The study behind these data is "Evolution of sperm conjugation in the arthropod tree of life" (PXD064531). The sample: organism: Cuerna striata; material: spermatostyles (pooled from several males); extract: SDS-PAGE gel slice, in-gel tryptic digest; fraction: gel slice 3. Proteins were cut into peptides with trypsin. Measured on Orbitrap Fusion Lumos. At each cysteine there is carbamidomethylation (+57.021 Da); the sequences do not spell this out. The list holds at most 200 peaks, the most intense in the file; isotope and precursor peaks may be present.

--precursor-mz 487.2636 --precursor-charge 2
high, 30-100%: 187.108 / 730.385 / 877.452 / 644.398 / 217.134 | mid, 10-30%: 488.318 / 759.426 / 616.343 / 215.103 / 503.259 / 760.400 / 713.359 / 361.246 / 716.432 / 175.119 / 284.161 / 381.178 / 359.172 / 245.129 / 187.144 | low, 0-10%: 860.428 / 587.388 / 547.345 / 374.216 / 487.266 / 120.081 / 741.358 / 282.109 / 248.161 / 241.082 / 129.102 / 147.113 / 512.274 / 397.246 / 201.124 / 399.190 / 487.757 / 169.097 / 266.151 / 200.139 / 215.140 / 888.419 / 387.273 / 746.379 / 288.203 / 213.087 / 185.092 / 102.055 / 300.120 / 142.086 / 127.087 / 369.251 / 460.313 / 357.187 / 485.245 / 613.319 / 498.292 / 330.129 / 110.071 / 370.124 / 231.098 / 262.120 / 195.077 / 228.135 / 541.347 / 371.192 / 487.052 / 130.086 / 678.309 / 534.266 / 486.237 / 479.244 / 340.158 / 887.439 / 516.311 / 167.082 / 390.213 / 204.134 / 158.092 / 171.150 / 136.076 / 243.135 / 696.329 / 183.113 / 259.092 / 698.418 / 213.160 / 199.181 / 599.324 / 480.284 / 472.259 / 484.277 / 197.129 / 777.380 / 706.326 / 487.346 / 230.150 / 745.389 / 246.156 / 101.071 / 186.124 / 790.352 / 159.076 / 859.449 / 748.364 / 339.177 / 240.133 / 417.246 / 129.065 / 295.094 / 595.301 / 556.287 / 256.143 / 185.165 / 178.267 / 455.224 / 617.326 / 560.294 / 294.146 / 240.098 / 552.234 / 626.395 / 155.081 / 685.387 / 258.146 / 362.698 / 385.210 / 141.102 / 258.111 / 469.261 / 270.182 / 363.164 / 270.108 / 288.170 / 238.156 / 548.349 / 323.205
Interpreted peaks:
ion	m/z
y1	147.113
y2	248.161
y3	361.246
y4	460.313
y5	547.345
y6	644.398
y7	759.426
b2	215.103
b3	330.129
y1-H2O	129.102
y1-NH3	130.086
y2-H2O	230.150
a2	187.108
precursor²⁺	487.266
int(PSV-H2O)	266.151
int(DPS-H2O)	282.109
int(PSV)	284.161
int(DPS)	300.120
int(PSVI)	397.246
int(VDPS)	399.190
int(PSVIT)	498.292
y5 M+1	548.349
Rank 1: DVDPSVITK
Certainty: 0.99
Modifications: none | Explained intensity: 34% | Backbone bonds with an ion: 7 of 8 | Protein match: SCP domain-containing protein (g.18534, A0A1B6GYN1) | Protein positions: 64-72 | Measured neutral mass: 972.513 Da | Stretches of unproven order: D1-V2